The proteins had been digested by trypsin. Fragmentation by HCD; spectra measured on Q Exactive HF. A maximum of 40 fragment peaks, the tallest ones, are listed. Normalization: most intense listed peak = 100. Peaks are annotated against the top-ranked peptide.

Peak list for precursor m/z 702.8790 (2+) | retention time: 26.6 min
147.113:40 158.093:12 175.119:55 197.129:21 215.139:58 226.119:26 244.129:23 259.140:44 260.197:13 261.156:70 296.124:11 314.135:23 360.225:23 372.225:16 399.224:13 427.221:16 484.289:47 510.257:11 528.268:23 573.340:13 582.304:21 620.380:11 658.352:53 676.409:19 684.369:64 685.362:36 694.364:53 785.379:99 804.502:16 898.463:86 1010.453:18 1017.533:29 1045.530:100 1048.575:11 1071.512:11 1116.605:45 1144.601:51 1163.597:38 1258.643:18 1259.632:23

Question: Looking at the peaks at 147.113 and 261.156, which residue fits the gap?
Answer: The peaks are 114.043 apart, matching asparagine (N) with residue mass 114.043.

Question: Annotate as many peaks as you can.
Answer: y1 at 147.11 | y2-NH3 at 244.13 | y2 at 261.16 | y3 at 360.23 | b4 at 484.29 | y5 at 620.38 | prec-NH3++ at 694.36 | b7 at 785.38 | b8 at 898.46 | a9 at 1017.53 | b9 at 1045.53 | a10 at 1116.61 | b10 at 1144.60 | b11 at 1258.64

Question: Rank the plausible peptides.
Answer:
* RVIDGEDLFVNK - very high, 99%

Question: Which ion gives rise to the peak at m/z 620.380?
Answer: At m/z 620.380 the ion is y5, which denotes the last 5 residues (LFVNK), charge 1+.

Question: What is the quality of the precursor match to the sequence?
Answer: Computed m/z 702.8777, giving +1.8 ppm error.